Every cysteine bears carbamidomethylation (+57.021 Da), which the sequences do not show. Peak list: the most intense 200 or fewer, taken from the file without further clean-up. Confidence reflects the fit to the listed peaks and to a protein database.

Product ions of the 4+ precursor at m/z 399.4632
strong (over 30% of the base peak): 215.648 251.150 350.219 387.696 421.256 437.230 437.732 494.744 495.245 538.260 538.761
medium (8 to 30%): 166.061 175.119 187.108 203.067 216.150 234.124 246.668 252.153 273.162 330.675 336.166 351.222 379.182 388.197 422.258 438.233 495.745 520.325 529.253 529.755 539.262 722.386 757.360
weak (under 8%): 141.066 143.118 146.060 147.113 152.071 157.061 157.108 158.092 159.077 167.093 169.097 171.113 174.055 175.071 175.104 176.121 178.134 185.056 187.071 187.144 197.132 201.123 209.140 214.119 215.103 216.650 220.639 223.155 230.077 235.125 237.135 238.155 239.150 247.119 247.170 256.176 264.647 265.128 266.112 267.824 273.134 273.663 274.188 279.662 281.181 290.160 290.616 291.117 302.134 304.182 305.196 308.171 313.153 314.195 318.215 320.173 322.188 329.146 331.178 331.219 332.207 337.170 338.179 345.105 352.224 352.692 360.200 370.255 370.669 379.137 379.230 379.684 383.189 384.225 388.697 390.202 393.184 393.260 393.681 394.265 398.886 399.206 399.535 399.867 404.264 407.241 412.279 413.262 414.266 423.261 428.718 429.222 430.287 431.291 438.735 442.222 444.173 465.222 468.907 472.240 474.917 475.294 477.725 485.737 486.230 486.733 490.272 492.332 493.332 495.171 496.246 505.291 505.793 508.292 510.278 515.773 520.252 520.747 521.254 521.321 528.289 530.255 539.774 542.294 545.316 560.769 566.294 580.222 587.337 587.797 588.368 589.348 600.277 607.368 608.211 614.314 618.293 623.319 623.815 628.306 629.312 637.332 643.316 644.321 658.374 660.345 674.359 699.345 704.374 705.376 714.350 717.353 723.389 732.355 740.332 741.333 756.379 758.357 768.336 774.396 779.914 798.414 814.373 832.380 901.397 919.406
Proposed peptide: LHVAVSDVNDDVRR
Confidence in the match: 0.99
Mods: none; Formula: C66H111N23O23; Share of listed intensity explained: 81%; Protein match: 26S proteasome non-ATPase regulatory subunit 1 (PSMD1, Q99460); Measured neutral mass: 1593.824 Da
Fragment ions: {"143.118": "int VA-CO", "157.108": "y1-H2O", "158.092": "y1-NH3", "169.097": "int VS-H2O", "171.113": "int VA", "175.071": "int SD-CO", "175.119": "y1", "176.121": "y1 isotope", "185.056": "int SD-H2O", "187.108": "int VS", "203.067": "int SD", "209.140": "int HV-CO", "214.119": "int VN", "215.103": "int DV", "215.648": "y3^2", "216.150": "y3^2 isotope", "216.650": "y3^2 2nd isotope", "223.155": "a2", "230.077": "int ND", "237.135": "int HV", "251.150": "b2", "252.153": "b2 isotope", "256.176": "int VR", "264.647": "y4-NH3^2", "273.162": "y4^2", "273.663": "y4^2 isotope", "302.134": "int VSD", "304.182": "b6^2", "308.171": "int HVA", "314.195": "y2-NH3", "329.146": "int DVN", "330.675": "y5^2", "331.178": "y5^2 isotope", "331.219": "y2", "332.207": "b3-H2O", "345.105": "int NDD", "350.219": "b3", "351.222": "b3 isotope", "352.224": "b3 2nd isotope", "352.692": "b7-H2O^2", "379.182": "y6-NH3^2", "379.684": "y6-NH3^2 isotope", "387.696": "y6^2", "388.197": "y6^2 isotope", "388.697": "y6^2 2nd isotope", "393.260": "a4", "394.265": "a4 isotope", "407.241": "int HVAV", "412.279": "y3-H2O", "413.262": "y3-NH3", "414.266": "y3-NH3 isotope", "421.256": "b4", "422.258": "b4 isotope", "423.261": "b4 2nd isotope", "428.718": "y7-NH3^2", "429.222": "y7-NH3^2 isotope", "430.287": "y3", "431.291": "y3 isotope", "437.230": "y7^2", "437.732": "y7^2 isotope", "438.233": "y7^2 2nd isotope", "438.735": "y7^2 3rd isotope", "444.173": "int DVND", "485.737": "y8-H2O^2", "486.230": "y8-NH3^2", "486.733": "y8-NH3^2 isotope", "492.332": "a5", "493.332": "a5 isotope", "494.744": "y8^2", "495.245": "y8^2 isotope", "495.745": "y8^2 2nd isotope", "496.246": "y8^2 3rd isotope", "520.325": "b5", "528.289": "y4-NH3", "529.253": "y9-H2O^2", "529.755": "y9-H2O^2 isotope", "530.255": "y9-H2O^2 2nd isotope", "538.260": "y9^2", "538.761": "y9^2 isotope", "539.262": "y9^2 2nd isotope", "545.316": "y4", "587.797": "y10^2", "589.348": "b6-H2O", "623.319": "y11^2", "623.815": "y11^2 isotope", "643.316": "y5-NH3", "644.321": "y5-NH3 isotope", "660.345": "y5", "704.374": "b7-H2O", "705.376": "b7-H2O isotope", "722.386": "b7", "723.389": "b7 isotope", "756.379": "y6-H2O", "757.360": "y6-NH3"}

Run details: The sample was sourced from Homo sapiens. Sample conditions: strain: NB4; material: cells; medium: RPMI-1640; method: label-free nanoLC-MS/MS, Q Exactive, Top10 HCD. Fragmentation mode: HCD.